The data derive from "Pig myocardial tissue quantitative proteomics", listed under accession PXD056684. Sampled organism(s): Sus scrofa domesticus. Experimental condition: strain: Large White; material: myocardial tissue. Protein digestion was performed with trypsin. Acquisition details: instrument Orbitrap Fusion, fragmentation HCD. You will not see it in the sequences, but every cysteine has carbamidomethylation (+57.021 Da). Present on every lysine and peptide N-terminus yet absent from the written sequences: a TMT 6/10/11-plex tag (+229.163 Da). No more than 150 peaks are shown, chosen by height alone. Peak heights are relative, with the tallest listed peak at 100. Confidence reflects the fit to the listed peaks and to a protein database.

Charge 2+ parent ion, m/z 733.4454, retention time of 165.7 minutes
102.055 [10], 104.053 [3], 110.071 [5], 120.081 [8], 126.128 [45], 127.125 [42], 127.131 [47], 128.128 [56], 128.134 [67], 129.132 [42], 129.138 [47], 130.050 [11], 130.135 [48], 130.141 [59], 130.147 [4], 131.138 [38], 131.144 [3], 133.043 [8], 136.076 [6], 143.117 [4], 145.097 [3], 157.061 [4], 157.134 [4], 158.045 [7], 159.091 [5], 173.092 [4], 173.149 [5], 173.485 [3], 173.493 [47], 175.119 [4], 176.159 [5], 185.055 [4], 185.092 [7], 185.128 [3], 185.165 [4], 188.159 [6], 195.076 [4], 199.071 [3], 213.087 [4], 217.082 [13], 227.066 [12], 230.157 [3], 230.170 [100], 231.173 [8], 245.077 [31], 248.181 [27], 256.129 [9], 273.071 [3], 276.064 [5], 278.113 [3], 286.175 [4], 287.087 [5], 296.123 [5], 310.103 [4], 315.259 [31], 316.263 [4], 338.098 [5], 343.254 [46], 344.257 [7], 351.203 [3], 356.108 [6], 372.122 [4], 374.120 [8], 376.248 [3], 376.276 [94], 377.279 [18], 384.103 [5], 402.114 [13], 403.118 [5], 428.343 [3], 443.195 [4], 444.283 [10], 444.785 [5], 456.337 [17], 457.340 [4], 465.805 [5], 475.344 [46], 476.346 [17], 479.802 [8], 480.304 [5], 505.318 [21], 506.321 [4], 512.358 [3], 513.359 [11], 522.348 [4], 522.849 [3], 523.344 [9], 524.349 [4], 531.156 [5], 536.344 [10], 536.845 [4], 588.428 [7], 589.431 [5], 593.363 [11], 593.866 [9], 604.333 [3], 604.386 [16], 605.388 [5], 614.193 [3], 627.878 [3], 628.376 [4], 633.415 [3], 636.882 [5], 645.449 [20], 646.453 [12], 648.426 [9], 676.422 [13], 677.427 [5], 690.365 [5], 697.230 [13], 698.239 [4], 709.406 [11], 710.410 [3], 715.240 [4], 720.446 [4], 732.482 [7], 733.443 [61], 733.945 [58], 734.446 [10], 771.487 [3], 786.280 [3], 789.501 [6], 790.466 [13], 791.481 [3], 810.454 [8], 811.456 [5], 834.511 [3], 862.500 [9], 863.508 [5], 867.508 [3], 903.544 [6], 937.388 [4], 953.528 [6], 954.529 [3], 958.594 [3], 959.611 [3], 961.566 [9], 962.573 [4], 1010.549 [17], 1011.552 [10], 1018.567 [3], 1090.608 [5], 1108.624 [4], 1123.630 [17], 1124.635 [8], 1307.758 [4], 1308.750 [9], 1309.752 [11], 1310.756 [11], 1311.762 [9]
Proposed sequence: IIGYWVEK, probability 99%
Modified residues: only the fixed ones
Precursor mass error: +1.1 ppm
Matched intensity: 62%
Cleavages seen: 7 of 7
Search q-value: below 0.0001
Measured neutral mass: 1464.876 Da
Residues whose order the peaks leave open: none
Fragment assignments: 376.276 y1 | 505.318 y2 | 604.386 y3 | 790.466 y4 | 953.528 y5 | 1010.549 y6 | 1123.630 y7 | 343.254 b1 | 456.337 b2 | 513.359 b3 | 676.422 b4 | 862.500 b5 | 961.566 b6 | 1090.608 b7 | 315.259 a1 | 428.343 a2 | 648.426 a4 | 834.511 a5 | 733.443 p++ | 102.055 E immonium | 136.076 Y immonium | 159.091 W immonium | 230.170 tag ion | 126.128 tag reporter | 127.125 tag reporter | 127.131 tag reporter | 128.128 tag reporter | 128.134 tag reporter | 129.132 tag reporter | 129.138 tag reporter | 130.135 tag reporter | 130.141 tag reporter | 130.147 tag reporter | 131.138 tag reporter | 131.144 tag reporter | 231.173 tag ion iso1 | 316.263 a1 iso1 | 344.257 b1 iso1 | 377.279 y1 iso1 | 457.340 b2 iso1 | 506.321 y2 iso1 | 605.388 y3 iso1 | 677.427 b4 iso1 | 733.945 p++ iso1 | 734.446 p++ iso2 | 863.508 b5 iso1 | 954.529 y5 iso1 | 962.573 b6 iso1 | 1011.552 y6 iso1 | 1124.635 y7 iso1